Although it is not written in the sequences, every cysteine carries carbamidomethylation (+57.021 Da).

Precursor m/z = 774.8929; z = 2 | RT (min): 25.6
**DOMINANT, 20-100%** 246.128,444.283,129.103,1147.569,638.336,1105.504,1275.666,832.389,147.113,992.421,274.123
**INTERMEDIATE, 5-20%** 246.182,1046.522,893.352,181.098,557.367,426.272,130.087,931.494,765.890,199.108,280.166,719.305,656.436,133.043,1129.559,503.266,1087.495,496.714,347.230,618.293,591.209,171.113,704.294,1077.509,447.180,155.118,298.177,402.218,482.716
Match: CIKTDCDVLPTVK, firm
Modifications: only the fixed ones | Formula: C65H113N17O22S2 | Calculated monoisotopic mass: 1547.7688 Da | Bonds covered: 10 of 12 | Source protein: Complement factor H (Cfh, P06909) | Residues: 989-1001 | Neutral mass: 1547.771 Da
Annotation:
246.128 → a2
444.283 → y4
129.103 → y1-18
1147.569 → y10
638.336 → y11^2
1105.504 → b9
1275.666 → y11
147.113 → y1
992.421 → b8
274.123 → b2
246.182 → y2
1046.522 → y9
893.352 → b7
181.098 → int(PT-18)
557.367 → y5
426.272 → y4-18
130.087 → y1-17
931.494 → y8
765.890 → precursor-18^2
199.108 → int(PT)
280.166 → int(PTV-18)
656.436 → y6
133.043 → a1
1129.559 → y10-18
503.266 → b4
1087.495 → b9-18
496.714 → b8^2
347.230 → y3
618.293 → b5
171.113 → int(PT-28)
1077.509 → a9
447.180 → b7^2
298.177 → int(PTV)
402.218 → b3

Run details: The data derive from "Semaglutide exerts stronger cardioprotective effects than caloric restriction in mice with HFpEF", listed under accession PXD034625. Sampled organism(s): Mus musculus. Sample conditions: material: blood plasma. Cleavage enzyme: trypsin. Precursors were fragmented using HCD.